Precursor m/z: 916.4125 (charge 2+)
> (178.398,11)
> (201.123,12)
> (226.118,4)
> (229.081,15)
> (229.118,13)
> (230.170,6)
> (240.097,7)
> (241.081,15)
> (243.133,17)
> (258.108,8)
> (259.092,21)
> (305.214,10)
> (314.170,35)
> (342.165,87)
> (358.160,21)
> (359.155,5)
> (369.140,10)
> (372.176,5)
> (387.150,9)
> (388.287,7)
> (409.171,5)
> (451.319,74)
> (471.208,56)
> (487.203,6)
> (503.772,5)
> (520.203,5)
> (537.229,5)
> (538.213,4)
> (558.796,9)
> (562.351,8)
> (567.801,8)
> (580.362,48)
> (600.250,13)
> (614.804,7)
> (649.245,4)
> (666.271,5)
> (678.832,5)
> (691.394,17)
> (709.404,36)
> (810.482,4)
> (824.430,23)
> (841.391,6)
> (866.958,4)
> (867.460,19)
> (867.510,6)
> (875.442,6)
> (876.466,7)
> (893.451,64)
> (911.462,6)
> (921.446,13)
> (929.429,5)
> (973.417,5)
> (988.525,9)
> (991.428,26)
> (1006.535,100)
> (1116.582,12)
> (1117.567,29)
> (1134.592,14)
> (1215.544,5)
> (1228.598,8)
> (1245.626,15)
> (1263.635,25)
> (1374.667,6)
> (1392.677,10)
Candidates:
* (ac)-ADLEEQLS(ph)DEEK(tmtpro) [99%]
Theoretical neutral mass: 1830.8097 Da
Matched intensity: 78%
From protein: F-actin-capping protein subunit alpha-2 (CAPZA2, P47755)
Location: 2-13
Protein's organism: Homo sapiens
Measured neutral mass: 1830.810 Da
Stretches of unproven order: A1-D2, Q6-L7
Fragment matches: 1006.535 = y6-H3PO4, 342.165 = b3, 451.319 = y1, 893.451 = y5-H3PO4, 471.208 = b4, 580.362 = y2, 709.404 = y3, 314.170 = a3, 991.428 = y5, 1263.635 = y8-H3PO4, 824.430 = y4, 358.160 = internal DLE, 259.092 = internal EE, 691.394 = y3-H2O, 243.133 = internal LE, 229.081 = b2, 241.081 = internal EE-H2O, 1134.592 = y7-H3PO4, 229.118 = internal DL, 600.250 = b5, 201.123 = internal DL-CO, 1392.677 = y9-H3PO4, 305.214 = cleaved tag, 369.140 = internal EEQ-H2O, 387.150 = internal EEQ, 258.108 = internal EQ, 567.801 = y7-H3PO4++, 562.351 = y2-H2O, 240.097 = internal EQ-H2O, 841.391 = b7, 487.203 = internal DLEE, 372.176 = internal LEE, 503.772 = y6-H3PO4++, 1215.544 = y7-NH3, 973.417 = y5-H2O

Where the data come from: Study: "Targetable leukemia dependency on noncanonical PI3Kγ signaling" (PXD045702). Source species: Homo sapiens. Peptides were generated by digestion with trypsin. Tandem mass spectra were obtained on Orbitrap Fusion Lumos by means of HCD fragmentation.